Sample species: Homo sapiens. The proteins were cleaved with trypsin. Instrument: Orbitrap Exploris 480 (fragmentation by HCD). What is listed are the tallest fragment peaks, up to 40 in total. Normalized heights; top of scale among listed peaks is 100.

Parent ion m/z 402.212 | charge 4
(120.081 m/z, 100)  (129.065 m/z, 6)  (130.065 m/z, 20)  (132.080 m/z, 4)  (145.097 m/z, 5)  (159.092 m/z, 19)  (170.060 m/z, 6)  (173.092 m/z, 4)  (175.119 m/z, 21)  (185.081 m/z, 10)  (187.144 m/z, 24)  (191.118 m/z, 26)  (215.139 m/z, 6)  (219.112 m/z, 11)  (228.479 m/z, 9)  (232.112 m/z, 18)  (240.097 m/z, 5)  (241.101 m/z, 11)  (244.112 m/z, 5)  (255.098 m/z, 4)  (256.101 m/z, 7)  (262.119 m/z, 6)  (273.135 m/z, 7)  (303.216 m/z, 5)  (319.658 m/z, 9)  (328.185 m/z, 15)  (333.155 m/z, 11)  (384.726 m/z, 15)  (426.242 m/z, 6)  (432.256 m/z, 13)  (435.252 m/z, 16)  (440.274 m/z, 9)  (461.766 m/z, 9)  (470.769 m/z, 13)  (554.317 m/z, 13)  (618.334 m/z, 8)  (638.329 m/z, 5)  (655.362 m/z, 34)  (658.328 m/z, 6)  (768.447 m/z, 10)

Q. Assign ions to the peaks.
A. 175.119 -> y_1 +R | 303.216 -> y_2 +K | 440.274 -> y_3 +H | 554.317 -> y_4 +N | 655.362 -> y_5 +T | 328.185 -> y_5^2 | 768.447 -> y_6 +L | 384.726 -> y_6^2 | 435.252 -> y_7^2 +T | 470.769 -> y_8^2 +A | 219.112 -> b_2 +AF | 333.155 -> b_3 +N | 638.329 -> y_5-17 | 426.242 -> y_7-18^2 | 461.766 -> y_8-18^2 | 191.118 -> a_2 | 145.097 -> internal AT-28 | 173.092 -> internal AT | 187.144 -> internal TL-28 | 215.139 -> internal TL | 262.119 -> internal FN | 120.081 -> immonium F | 159.092 -> immonium W

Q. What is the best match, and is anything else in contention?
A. AFNWFATLTNHKR
Confidence in the match: firm